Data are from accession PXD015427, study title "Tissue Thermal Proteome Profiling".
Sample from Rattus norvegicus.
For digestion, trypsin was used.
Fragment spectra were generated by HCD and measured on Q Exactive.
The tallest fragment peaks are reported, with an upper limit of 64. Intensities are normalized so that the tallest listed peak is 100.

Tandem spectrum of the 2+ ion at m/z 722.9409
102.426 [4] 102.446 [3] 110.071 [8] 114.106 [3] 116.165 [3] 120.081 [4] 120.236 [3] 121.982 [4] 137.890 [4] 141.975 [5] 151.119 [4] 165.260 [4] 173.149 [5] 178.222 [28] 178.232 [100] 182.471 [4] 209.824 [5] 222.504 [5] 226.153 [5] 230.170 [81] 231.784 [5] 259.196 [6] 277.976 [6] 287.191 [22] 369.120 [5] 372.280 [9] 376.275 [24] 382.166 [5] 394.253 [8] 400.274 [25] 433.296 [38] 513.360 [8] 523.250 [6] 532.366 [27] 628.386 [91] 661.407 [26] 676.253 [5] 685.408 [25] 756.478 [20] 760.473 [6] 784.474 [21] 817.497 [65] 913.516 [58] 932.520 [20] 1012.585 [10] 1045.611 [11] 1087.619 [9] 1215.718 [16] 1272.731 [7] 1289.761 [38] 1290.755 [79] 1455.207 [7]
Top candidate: (+229.16)-GLLDGVEVGK(+229.16)
Estimated confidence: confident, 99%
Also possible: none
Molecular formula: C59[13C]8H115N13[15N]2O19; Calculated monoisotopic mass: 1443.8703 Da; Precursor mass error: -2.1 ppm; Intensity explained: 60%; Backbone bonds with an ion: 9 of 9; Observed mass: 1443.867 Da; Order not shown by the fragments: none
Peak labels: {"376.275": "y1 +K(+229.16)", "433.296": "y2 +G", "532.366": "y3 +V", "661.407": "y4 +E", "760.473": "y5 +V", "817.497": "y6 +G", "932.520": "y7 +D", "1045.611": "y8 +L", "287.191": "b1 +(+229.16)-G", "400.274": "b2 +L", "513.360": "b3 +L", "628.386": "b4 +D", "685.408": "b5 +G", "784.474": "b6 +V", "913.516": "b7 +E", "1012.585": "b8 +V", "259.196": "a1", "372.280": "a2", "756.478": "a6", "230.170": "intact tag"}